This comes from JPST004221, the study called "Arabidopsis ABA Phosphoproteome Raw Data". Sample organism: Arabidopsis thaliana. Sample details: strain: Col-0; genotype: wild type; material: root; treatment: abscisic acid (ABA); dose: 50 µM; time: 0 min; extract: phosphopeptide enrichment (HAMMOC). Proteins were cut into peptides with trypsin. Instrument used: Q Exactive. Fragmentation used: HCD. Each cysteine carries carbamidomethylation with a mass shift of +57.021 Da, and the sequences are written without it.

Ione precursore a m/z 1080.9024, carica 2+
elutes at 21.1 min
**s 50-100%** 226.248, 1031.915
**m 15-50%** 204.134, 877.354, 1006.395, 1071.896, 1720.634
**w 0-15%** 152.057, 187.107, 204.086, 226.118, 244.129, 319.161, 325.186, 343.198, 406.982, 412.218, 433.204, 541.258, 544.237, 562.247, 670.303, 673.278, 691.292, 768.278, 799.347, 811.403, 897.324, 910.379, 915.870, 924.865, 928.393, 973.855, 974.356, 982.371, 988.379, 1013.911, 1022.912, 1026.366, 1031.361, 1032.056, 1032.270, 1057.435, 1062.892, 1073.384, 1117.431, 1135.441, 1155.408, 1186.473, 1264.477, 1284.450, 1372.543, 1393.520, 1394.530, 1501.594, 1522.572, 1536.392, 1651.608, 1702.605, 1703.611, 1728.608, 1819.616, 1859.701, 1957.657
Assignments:
1031.915 → precursor-H3PO4^2+
877.354 → y8
204.134 → y2
1720.634 → y15-H3PO4
1071.896 → precursor-H2O^2+
1006.395 → y9
343.198 → b3
924.865 → y16-H3PO4^2+
433.204 → y4
1135.441 → y10
691.292 → y6
974.356 → y16^2+ isotope
562.247 → y5
1264.477 → y11
1394.530 → y12 isotope
973.855 → y16^2+
1393.520 → y12
319.161 → y3
244.129 → DK internal
1522.572 → y13
1155.408 → b9
897.324 → b7
928.393 → b8-H3PO4
768.278 → b6
799.347 → b7-H3PO4
1057.435 → b9-H3PO4
412.218 → b4-H3PO4
1284.450 → b10
1372.543 → b12-H3PO4
1186.473 → b10-H3PO4
325.186 → b3-H2O
1031.361 → y17^2+
1957.657 → b16
541.258 → b5-H3PO4
1859.701 → b16-H3PO4
988.379 → y9-H2O
670.303 → b6-H3PO4
673.278 → y6-H2O
1651.608 → y14
1026.366 → b8
187.107 → a2
1117.431 → y10-H2O
982.371 → y17-H3PO4^2+
1728.608 → b14
1501.594 → b13-H3PO4
544.237 → y5-H2O
Rank 1: VDKS(ph)EEEEEEGEEENDGK, near certain, 99%
Calculated monoisotopic mass: 2159.7903 Da | Error: -0.0 ppm | Matched intensity: 79% | Precursor neutral mass: 2159.790 Da | Residues whose order the peaks leave open: G11-E12, G17-K18